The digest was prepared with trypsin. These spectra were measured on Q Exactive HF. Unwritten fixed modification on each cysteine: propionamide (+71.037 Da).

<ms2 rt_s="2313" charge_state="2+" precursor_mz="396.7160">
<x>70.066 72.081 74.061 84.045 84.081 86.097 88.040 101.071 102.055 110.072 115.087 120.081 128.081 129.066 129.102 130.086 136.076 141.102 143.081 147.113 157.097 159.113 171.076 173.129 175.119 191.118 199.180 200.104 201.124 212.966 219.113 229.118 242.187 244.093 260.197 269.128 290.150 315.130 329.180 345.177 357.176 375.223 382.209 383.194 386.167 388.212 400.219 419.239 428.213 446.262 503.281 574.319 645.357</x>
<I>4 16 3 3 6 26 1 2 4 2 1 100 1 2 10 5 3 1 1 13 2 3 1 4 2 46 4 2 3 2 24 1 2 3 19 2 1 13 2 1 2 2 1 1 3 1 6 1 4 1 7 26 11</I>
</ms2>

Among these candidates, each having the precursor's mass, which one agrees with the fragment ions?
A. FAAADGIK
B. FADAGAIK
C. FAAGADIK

Answer: C

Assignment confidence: firm
What each peak is: 84.081 immonium K-NH3; 86.097 immonium L/I; 88.040 immonium D; 101.071 int(AG-CO); 115.087 int(AA-CO); 120.081 immonium F; 129.066 int(AG); 129.102 y(1)-H2O; 130.086 y(1)-NH3; 143.081 int(AA); 147.113 y(1); 191.118 a(2); 200.104 int(AAG); 201.124 int(DI-CO); 219.113 b(2); 229.118 int(DI); 242.187 y(2)-H2O; 244.093 int(GAD); 260.197 y(2); 290.150 b(3); 315.130 int(AGAD); 357.176 int(GADI); 375.223 y(3); 446.262 y(4); 503.281 y(5); 574.319 y(6); 645.357 y(7)